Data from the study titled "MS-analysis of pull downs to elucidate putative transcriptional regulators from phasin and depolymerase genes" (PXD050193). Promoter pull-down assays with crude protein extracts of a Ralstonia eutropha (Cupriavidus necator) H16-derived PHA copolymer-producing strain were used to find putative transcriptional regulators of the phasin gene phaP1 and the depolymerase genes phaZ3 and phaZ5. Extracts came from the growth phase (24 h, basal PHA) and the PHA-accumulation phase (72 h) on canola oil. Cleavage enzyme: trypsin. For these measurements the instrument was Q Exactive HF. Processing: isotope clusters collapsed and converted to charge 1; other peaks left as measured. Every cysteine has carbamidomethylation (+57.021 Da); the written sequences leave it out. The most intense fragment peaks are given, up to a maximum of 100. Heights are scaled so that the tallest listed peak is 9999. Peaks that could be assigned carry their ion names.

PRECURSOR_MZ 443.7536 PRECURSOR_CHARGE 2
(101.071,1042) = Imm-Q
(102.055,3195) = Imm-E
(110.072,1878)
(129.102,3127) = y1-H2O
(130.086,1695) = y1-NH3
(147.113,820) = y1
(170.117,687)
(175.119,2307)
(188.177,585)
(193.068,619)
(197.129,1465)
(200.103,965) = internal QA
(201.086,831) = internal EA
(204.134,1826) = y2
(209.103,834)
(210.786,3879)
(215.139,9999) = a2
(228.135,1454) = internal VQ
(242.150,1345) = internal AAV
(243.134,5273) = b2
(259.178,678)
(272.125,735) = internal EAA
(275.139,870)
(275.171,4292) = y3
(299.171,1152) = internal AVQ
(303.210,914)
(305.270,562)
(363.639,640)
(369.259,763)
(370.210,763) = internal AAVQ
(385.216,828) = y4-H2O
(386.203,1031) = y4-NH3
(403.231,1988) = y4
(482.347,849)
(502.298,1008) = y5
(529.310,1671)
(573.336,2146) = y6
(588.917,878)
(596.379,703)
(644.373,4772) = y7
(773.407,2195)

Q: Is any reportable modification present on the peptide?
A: Nope.

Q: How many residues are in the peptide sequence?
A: It has 9 residues.

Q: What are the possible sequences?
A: IEAAVQAGK (confidence 99%)